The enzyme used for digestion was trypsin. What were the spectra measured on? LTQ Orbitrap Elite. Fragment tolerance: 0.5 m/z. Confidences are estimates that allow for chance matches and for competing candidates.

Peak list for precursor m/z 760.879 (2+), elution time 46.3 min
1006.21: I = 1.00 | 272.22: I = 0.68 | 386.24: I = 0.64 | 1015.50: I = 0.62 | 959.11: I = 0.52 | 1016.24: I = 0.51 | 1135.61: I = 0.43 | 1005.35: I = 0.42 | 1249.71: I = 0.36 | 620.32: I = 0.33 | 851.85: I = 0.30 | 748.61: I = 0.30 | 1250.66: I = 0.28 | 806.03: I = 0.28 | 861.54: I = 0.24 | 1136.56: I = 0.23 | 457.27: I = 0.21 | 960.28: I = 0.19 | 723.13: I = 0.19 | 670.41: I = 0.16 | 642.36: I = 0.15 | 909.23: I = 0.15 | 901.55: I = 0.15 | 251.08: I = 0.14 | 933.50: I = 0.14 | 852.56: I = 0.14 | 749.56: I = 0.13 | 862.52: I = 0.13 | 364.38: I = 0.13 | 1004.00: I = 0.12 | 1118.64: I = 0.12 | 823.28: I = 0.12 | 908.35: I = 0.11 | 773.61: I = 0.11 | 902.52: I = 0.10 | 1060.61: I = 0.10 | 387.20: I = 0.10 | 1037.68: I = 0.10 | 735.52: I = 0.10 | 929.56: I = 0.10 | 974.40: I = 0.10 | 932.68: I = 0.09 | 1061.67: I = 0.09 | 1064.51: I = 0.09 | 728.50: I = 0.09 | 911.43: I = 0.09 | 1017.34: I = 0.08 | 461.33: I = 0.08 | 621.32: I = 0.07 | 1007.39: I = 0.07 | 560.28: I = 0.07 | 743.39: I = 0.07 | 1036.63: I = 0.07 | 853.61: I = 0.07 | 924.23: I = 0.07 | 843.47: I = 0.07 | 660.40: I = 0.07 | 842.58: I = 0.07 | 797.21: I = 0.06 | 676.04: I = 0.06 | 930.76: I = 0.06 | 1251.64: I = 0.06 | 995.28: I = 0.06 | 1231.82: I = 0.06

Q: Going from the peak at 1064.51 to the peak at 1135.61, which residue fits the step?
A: The residue mass of alanine (A) is 71.04, which matches the gap of 71.10.

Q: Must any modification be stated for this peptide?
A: No reportable modification.

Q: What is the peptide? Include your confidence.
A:
1) SELMQALQYANPR [99%]

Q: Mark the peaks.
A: 272.22 [y2], 386.24 [y3], 457.27 [y4], 620.32 [y5], 861.54 [y7], 932.68 [y8], 1060.61 [y9], 461.33 [b4], 660.40 [b6], 901.55 [b8], 1064.51 [b9], 1135.61 [b10], 1249.71 [b11], 843.47 [y7-H2O], 642.36 [b6-H2O], 1118.64 [b10-NH3], 1036.63 [a9], 387.20 [y3 M+1], 621.32 [y5 M+1], 862.52 [y7 M+1], 902.52 [b8 M+1], 1136.56 [b10 M+1], 1250.66 [b11 M+1]

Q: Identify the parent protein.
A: SAM-dependent MTase RsmB/NOP-type domain-containing protein (Tb11.01.8230, Q381D3), residues 535 to 547.

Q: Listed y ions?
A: y2, y3, y4, y5, y7, y8 and y9.

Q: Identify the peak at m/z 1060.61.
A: m/z 1060.61 is labelled y9, which refers to the last 9 residues (QALQYANPR), charge 1+.